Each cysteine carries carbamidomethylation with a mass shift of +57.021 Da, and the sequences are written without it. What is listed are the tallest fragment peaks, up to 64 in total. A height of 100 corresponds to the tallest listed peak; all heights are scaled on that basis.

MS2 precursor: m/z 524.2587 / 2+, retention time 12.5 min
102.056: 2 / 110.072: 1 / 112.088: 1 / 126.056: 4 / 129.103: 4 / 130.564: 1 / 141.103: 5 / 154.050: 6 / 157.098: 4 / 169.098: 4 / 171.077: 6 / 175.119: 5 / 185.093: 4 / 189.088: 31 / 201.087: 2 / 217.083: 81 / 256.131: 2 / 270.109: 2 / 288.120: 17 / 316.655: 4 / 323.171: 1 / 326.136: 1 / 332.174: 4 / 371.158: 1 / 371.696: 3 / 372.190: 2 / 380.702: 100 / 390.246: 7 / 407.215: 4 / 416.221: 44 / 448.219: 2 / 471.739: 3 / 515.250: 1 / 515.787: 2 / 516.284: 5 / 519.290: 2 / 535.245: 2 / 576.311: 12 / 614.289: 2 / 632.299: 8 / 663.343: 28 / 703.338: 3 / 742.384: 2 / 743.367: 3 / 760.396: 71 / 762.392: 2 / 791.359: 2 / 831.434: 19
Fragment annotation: 102.056 -> Imm-E; 112.088 -> Imm-R-NH3; 129.103 -> y1-H2O; 141.103 -> int(AP-CO); 157.098 -> int(PS-CO); 169.098 -> int(AP); 185.093 -> int(PS); 189.088 -> a2; 201.087 -> int(EA); 217.083 -> b2; 256.131 -> int(APS); 270.109 -> b3-H2O; 288.120 -> b3; 323.171 -> y6-H2O 2+; 332.174 -> y6 2+; 371.158 -> int(PSGE); 371.696 -> y7-H2O 2+; 372.190 -> y7-NH3 2+; 380.702 -> y7 2+; 390.246 -> y3; 407.215 -> y8-H2O 2+; 416.221 -> y8 2+; 471.739 -> y9-H2O 2+; 515.250 -> prec-H2O 2+; 519.290 -> y4; 576.311 -> y5; 614.289 -> int(PSGESR); 663.343 -> y6; 742.384 -> y7-H2O; 743.367 -> y7-NH3; 760.396 -> y7; 831.434 -> y8
Plausible peptides:
* SEAPSGESRK (prob. 99%)
Modifications: none | Molecular formula: C41H70N14O18 | Theoretical neutral mass: 1046.4993 Da | Mass error: +3.4 ppm | Neutral mass: 1046.503 Da | Stretches of unproven order: S1-E2, S8-K10

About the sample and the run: Sample organism: Homo sapiens. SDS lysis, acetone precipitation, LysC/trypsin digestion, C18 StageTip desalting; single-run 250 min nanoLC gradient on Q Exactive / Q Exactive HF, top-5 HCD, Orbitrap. Recorded for this sample: material: cell line; strain: IGROV1. Peptides were produced with trypsin as the protease. Fragmented using HCD.